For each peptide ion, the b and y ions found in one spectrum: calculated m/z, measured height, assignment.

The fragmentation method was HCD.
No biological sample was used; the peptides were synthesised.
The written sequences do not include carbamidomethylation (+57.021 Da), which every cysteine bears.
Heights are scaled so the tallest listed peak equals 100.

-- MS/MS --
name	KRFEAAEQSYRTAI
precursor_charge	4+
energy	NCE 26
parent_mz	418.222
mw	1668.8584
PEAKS
832.4312 <16> b7
734.3706 <21> b12^2
710.3832 <69> y6
703.3886 <20> b6
632.3515 <16> b5
623.3511 <80> y5
561.3143 <12> b4
524.2645 <13> b9^2
514.5951 <3> y13^3
513.5952 <51> b13^3
489.9161 <67> b12^3
484.2458 <47> y8^2
480.7485 <53> b8^2
460.2878 <56> y4
456.2336 <32> b11^3
416.7192 <100> b7^2
355.6952 <5> y6^2
352.1979 <42> b6^2
349.8455 <2> b9^3
320.8348 <2> b8^3
316.6794 <15> b5^2
312.1792 <4> y5^2
304.1867 <3> y3
285.2033 <3> b2
281.1608 <4> b4^2
203.1390 <11> y2
132.1019 <86> y1

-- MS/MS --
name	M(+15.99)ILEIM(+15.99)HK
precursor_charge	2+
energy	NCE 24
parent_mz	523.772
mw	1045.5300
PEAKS
900.4318 <2> b7
899.5019 <6> y7
786.4178 <100> y6
763.3729 <2> b6
673.3338 <37> y5
544.2912 <18> y4
503.2534 <10> b4
450.2546 <2> y7^2
431.2071 <13> y3
393.7126 <5> y6^2
374.2108 <23> b3
284.1717 <6> y2
261.1267 <41> b2
147.1128 <8> y1

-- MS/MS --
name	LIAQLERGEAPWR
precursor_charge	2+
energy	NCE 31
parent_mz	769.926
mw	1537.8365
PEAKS
1364.7321 <28> b12
1081.6000 <62> b10
1010.5629 <92> b9
871.4533 <6> y7
824.4988 <14> b7
715.3522 <46> y6
713.3835 <10> y12^2
658.3307 <3> y5
656.8415 <19> y11^2
621.3229 <5> y10^2
557.2936 <10> y9^2
529.2881 <100> y4
458.2510 <32> y3
436.2303 <55> y7^2
426.2711 <17> b4
361.1983 <3> y2
298.2125 <10> b3
227.1754 <54> b2
175.1190 <72> y1

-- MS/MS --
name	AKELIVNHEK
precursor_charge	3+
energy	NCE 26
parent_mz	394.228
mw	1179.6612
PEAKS
739.4097 <41> y6
626.3256 <100> y5
555.3501 <34> b5
527.2573 <99> y4
491.2718 <18> y8^2
442.2660 <47> b4
413.2143 <36> y3
370.2085 <11> y6^2
329.1819 <13> b3
276.1554 <11> y2
200.1394 <29> b2
147.1128 <58> y1

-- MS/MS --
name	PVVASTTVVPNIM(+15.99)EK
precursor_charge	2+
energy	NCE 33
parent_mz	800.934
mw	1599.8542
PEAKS
1404.7402 <12> y13
1305.6719 <14> y12
1234.6348 <10> y11
1147.6028 <12> y10
1046.5551 <12> y9
945.5074 <13> y8
854.4982 <3> b9
846.4390 <26> y7
755.4298 <3> b8
747.3705 <100> y6
656.3614 <4> b7
650.3178 <3> y5
536.2748 <8> y4
454.2660 <8> b5
423.1908 <12> y3
367.2340 <22> b4
296.1969 <55> b3
276.1554 <2> y2
197.1284 <91> b2
147.1128 <8> y1

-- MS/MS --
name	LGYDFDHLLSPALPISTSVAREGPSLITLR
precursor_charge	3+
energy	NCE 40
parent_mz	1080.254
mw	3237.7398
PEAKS
1442.7314 <7> b13
1329.6473 <9> b12
1264.7316 <13> y24^2
1196.2021 <38> y23^2
1161.5575 <9> b10
1139.6600 <94> y22^2
1083.1180 <95> y21^2
1039.6021 <90> y20^2
991.0757 <8> y19^2
985.5677 <16> y9
961.4414 <41> b8
955.5571 <14> y18^2
899.0151 <57> y17^2
856.5251 <35> y8
848.3574 <78> b7
799.5036 <7> y7
793.9467 <13> y15^2
750.4307 <7> y14^2
711.2985 <13> b6
699.9068 <12> y13^2
449.2031 <18> b4
389.2507 <10> y3
334.1761 <6> b3
288.2030 <12> y2
175.1190 <100> y1
171.1128 <13> b2